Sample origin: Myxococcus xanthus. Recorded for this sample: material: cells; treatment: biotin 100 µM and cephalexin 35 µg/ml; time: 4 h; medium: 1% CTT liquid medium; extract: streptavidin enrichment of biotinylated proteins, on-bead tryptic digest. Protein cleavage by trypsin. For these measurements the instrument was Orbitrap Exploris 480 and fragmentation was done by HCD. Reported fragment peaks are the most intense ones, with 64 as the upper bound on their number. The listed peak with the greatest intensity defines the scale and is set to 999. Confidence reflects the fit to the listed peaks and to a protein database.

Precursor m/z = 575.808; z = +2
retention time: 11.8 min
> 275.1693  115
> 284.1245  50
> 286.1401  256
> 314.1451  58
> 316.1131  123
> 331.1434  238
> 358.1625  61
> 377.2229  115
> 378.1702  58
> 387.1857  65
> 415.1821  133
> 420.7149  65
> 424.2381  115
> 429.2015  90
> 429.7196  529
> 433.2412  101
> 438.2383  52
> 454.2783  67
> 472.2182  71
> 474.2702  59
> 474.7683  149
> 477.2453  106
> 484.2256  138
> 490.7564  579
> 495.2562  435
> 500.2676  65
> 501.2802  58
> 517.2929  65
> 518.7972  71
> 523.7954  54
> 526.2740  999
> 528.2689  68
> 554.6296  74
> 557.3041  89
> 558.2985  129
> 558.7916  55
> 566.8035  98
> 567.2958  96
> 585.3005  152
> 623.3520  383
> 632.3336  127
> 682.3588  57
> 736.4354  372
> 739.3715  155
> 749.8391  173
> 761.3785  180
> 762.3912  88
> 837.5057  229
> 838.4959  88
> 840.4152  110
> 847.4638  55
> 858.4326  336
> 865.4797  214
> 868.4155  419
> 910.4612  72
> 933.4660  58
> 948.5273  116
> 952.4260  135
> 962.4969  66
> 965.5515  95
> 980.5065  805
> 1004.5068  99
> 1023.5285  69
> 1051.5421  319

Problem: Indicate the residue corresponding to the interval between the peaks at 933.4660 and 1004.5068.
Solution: gap=71.0408; residue=alanine (A); residue mass=71.0371

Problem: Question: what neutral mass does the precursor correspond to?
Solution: 1149.601 Da, from (m/z − 1.00728) × 2.

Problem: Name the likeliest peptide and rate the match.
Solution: VADELKGYGAK
ID confidence: 99%

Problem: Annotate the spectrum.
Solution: 526.2740 [y10 2+]; 980.5065 [y9]; 490.7564 [y9 2+]; 429.7196 [b8-H2O 2+]; 495.2562 [y5]; 623.3520 [y6]; 736.4354 [y7]; 858.4326 [b8-H2O]; 1051.5421 [y10]; 286.1401 [b3]; 865.4797 [y8]; 415.1821 [b4]; 316.1131 [internal ADE]; 424.2381 [y8-H2O 2+]; 275.1693 [y3]; 433.2412 [y8 2+]; 1004.5068 [b10]; 566.8035 [parent-H2O 2+]; 567.2958 [parent-NH3 2+]; 429.2015 [internal ADEL]; 528.2689 [b5]; 962.4969 [y9-H2O]; 387.1857 [a4]; 358.1625 [internal DEL]; 933.4660 [b9]; 847.4638 [y8-H2O]; 438.2383 [y4]

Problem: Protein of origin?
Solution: Electron transfer flavoprotein subunit alpha (BHS09_29605, A0A4Y6ANW4), residues 50 to 60; number of other genes with the same peptide: 1.

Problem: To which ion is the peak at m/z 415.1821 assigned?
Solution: m/z 415.1821 is labelled b4, which refers to the first 4 residues (VADE), charge 1+.

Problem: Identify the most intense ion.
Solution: m/z 526.2740 = y10 2+; the last 10 residues (ADELKGYGAK), charge 2+.